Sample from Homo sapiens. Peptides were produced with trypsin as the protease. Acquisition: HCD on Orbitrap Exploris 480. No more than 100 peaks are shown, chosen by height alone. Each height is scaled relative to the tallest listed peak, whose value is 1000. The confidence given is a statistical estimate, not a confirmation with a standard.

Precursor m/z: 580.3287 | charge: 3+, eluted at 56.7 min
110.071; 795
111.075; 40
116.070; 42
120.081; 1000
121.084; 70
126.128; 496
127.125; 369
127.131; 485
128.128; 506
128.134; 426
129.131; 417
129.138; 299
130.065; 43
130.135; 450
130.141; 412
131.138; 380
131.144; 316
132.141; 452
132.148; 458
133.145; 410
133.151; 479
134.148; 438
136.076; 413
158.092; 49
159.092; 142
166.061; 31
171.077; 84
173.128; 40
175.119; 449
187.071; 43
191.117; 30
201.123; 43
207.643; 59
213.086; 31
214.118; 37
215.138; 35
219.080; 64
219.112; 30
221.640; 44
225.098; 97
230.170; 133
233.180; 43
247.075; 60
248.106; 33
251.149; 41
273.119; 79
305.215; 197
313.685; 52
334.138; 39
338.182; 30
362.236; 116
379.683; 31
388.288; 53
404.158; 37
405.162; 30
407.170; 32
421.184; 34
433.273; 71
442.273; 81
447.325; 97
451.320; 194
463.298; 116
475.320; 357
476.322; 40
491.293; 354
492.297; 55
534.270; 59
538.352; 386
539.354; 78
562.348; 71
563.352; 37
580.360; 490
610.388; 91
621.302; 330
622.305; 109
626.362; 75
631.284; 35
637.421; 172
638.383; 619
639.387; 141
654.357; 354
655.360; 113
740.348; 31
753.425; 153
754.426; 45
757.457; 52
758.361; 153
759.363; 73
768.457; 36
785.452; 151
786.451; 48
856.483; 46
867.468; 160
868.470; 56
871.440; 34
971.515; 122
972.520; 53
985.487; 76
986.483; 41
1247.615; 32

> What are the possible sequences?
(tmtpro)-GIYFADMVSK(tmtpro)
How sure: 0.99

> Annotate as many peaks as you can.
* 451.320 = y1 +K(tmtpro)
* 538.352 = y2 +S
* 637.421 = y3 +V
* 768.457 = y4 +M
* 362.236 = b1 +(tmtpro)-G
* 475.320 = b2 +I
* 638.383 = b3 +Y
* 785.452 = b4 +F
* 856.483 = b5 +A
* 971.515 = b6 +D
* 447.325 = a2
* 610.388 = a3
* 757.457 = a4
* 334.138 = FAD internal
* 120.081 = immonium F
* 136.076 = immonium Y
* 305.215 = tag ion
* 126.128 = reporter
* 127.125 = reporter
* 127.131 = reporter
* 128.128 = reporter
* 128.134 = reporter
* 129.131 = reporter
* 129.138 = reporter
* 130.135 = reporter
* 130.141 = reporter
* 131.138 = reporter
* 131.144 = reporter
* 132.141 = reporter
* 132.148 = reporter
* 133.145 = reporter
* 133.151 = reporter
* 134.148 = reporter
* 121.084 = immonium F 13C
* 476.322 = b2 13C
* 539.354 = y2 13C
* 639.387 = b3 13C
* 786.451 = b4 13C
* 972.520 = b6 13C

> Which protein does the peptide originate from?
Poly [ADP-ribose] polymerase 1 (PARP1, P09874), residues 894 to 903.

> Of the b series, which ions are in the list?
b1, b2, b3, b4, b5 and b6.